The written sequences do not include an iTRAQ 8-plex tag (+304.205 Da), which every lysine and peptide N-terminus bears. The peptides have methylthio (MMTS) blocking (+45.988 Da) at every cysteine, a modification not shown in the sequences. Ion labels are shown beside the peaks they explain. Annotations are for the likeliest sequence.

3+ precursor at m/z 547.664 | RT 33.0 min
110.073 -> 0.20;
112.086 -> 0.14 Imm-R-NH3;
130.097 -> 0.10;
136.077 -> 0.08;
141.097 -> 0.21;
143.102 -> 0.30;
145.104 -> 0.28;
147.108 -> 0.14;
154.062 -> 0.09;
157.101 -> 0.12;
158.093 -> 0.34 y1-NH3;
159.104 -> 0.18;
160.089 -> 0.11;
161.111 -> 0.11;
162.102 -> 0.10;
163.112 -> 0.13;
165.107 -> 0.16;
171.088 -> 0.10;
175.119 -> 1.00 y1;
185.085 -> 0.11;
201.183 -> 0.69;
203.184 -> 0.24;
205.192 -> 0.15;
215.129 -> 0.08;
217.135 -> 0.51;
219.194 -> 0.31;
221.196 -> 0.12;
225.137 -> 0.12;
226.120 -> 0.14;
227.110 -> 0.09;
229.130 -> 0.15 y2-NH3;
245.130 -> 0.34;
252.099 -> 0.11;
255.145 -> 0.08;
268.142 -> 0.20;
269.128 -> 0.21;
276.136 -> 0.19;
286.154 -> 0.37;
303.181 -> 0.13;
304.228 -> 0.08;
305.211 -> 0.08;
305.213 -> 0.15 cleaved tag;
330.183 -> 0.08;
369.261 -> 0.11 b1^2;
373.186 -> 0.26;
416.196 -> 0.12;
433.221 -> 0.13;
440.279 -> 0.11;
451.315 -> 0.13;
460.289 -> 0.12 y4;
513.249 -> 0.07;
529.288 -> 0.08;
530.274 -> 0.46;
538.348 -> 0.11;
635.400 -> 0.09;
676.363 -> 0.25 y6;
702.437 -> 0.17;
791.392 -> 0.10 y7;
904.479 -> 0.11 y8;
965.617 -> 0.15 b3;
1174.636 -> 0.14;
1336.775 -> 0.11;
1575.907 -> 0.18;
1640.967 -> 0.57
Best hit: KLDSELTAR
Certainty: 99%
Lower-ranked matches: none close
Modifications: only the fixed ones
Theoretical neutral mass: 1639.9718 Da
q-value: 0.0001
Protein match: Protein diaphanous homolog 1 (DIAPH1, O60610)
Protein positions: 487-495
Taxon: Homo sapiens
Observed mass: 1639.970 Da
Stretches of unproven order: S4-E5, L6-A8

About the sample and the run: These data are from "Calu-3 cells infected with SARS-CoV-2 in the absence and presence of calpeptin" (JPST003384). organism=Homo sapiens. Conditions of this sample: strain: Calu-3; material: cells. The proteins were cleaved with trypsin. Instrument for these spectra: TripleTOF 5600.